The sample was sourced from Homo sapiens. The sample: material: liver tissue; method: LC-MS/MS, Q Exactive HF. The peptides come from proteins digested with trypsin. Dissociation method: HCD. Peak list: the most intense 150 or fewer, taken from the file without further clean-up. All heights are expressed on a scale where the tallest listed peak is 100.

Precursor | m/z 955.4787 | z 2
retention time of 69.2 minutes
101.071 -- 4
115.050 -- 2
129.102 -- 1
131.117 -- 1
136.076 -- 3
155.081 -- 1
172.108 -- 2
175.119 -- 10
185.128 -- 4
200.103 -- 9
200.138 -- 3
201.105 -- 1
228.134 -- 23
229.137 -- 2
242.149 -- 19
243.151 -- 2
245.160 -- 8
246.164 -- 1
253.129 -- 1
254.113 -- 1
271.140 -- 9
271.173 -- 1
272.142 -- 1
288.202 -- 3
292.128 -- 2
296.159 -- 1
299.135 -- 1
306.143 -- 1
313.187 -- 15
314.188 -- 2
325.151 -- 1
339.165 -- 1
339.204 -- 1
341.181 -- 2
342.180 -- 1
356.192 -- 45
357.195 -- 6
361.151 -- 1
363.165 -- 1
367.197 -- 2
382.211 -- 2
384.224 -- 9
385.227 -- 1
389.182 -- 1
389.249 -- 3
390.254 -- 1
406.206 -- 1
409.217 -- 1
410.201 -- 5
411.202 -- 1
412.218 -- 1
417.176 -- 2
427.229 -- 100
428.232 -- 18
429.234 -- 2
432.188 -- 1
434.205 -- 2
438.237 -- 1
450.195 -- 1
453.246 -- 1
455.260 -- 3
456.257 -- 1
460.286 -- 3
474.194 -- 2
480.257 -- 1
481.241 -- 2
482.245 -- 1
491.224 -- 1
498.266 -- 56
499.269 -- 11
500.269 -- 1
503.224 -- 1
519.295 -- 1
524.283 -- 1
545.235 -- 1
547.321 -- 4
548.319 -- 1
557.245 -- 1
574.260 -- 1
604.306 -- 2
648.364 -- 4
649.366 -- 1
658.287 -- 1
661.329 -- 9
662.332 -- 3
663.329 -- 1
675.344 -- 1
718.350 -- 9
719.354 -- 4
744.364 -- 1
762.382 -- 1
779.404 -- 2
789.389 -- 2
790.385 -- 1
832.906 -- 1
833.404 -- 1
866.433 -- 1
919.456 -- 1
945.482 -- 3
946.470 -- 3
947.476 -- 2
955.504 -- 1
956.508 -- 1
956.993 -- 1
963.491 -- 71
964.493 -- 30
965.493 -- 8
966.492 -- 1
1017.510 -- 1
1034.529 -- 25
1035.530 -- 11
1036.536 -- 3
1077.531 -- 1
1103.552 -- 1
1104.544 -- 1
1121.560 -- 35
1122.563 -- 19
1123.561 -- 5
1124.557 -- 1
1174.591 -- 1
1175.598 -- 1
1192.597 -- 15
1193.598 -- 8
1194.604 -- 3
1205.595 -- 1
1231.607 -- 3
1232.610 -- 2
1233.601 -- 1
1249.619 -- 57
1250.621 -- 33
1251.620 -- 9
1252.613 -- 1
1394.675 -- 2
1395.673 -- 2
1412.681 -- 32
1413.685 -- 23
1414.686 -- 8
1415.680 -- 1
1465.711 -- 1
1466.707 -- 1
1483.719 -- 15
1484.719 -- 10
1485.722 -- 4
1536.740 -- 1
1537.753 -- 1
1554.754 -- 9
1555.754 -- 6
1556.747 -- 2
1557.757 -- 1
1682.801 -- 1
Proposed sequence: (+43.01)-ALQAAYGASAPSMTSATLR, almost certain
Modifications: carbamylation on the N-terminus; Chemical formula: C80H132N24O28S; Intensity explained: 94%; Protein match: Aldo-keto reductase family 7 member A3 (AKR7A3, O95154); Species: Homo sapiens; Observed mass: 1908.943 Da; Order not shown by the fragments: none
Labelled peaks: imm. Q (101.071); b1+ (115.050); imm. Y (136.076); internal QA-CO (172.108); y1+ (175.119); internal QA (200.103); a2+ (200.138); internal QA M+1 (201.105); b2+ (228.134); b2+ M+1 (229.137); internal LQ (242.149); internal LQ M+1 (243.151); internal QAA (271.140); y2-NH3+ (271.173); internal QAA M+1 (272.142); y2+ (288.202); internal AYG (292.128); internal AAY (306.143); internal LQA (313.187); internal LQA M+1 (314.188); b3-NH3+ (339.165); b3+ (356.192); b3+ M+1 (357.195); internal AAYG (363.165); internal LQAA (384.224); internal LQAA M+1 (385.227); y3+ (389.249); y3+ M+1 (390.254); b4-H2O+ (409.217); b4-NH3+ (410.201); b4-NH3+ M+1 (411.202); internal PSMT (417.176); b4+ (427.229); b4+ M+1 (428.232); b4+ M+2 (429.234); internal QAAY (434.205); y4+ (460.286); b5-H2O+ (480.257); b5-NH3+ (481.241); b5-NH3+ M+1 (482.245); b5+ (498.266); b5+ M+1 (499.269); b5+ M+2 (500.269); y5+ (547.321); y5+ M+1 (548.319); y6+ (648.364); y6+ M+1 (649.366); b6+ (661.329); b6+ M+1 (662.332); b7+ (718.350); b7+ M+1 (719.354); y7-NH3+ (762.382); y7+ (779.404); b8+ (789.389); b8+ M+1 (790.385); y17-H2O++ (832.906); y17-NH3++ (833.404); y8+ (866.433); y9-H2O+ (945.482); precursor-H2O++ (946.470); y9+ (963.491); y9+ M+1 (964.493); y9+ M+2 (965.493); y9+ M+3 (966.492); y10-NH3+ (1017.510); y10+ (1034.529); y10+ M+1 (1035.530); y10+ M+2 (1036.536); y11-H2O+ (1103.552); y11+ (1121.560); y11+ M+1 (1122.563); y11+ M+2 (1123.561); y11+ M+3 (1124.557); y12-H2O+ (1174.591); y12-H2O+ M+1 (1175.598); y12+ (1192.597); y12+ M+1 (1193.598); y12+ M+2 (1194.604); y13-H2O+ (1231.607); y13-H2O+ M+1 (1232.610); y13+ (1249.619); y13+ M+1 (1250.621); y13+ M+2 (1251.620); y13+ M+3 (1252.613); y14-H2O+ (1394.675); y14-H2O+ M+1 (1395.673); y14+ (1412.681); y14+ M+1 (1413.685); y14+ M+2 (1414.686); y14+ M+3 (1415.680); y15-H2O+ (1465.711); y15-H2O+ M+1 (1466.707); y15+ (1483.719); y15+ M+1 (1484.719); y15+ M+2 (1485.722); y16-H2O+ (1536.740); y16-H2O+ M+1 (1537.753); y16+ (1554.754); y16+ M+1 (1555.754); y16+ M+2 (1556.747); y16+ M+3 (1557.757); y17+ (1682.801)